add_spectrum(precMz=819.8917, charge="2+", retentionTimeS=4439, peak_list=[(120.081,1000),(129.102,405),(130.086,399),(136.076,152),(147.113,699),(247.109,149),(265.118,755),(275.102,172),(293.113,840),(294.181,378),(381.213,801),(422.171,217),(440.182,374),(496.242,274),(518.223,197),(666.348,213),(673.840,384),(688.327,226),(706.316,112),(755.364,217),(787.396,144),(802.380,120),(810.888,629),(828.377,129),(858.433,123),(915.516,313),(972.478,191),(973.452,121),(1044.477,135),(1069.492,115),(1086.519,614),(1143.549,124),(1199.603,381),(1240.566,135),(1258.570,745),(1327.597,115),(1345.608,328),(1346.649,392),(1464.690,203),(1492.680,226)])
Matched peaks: -
Suggested sequence: not identified

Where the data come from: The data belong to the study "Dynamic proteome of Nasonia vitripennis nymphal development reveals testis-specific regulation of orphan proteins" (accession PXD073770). The biological material was derived from Nasonia vitripennis. Enzyme used for proteolysis: trypsin. Acquisition was done on Q Exactive HF.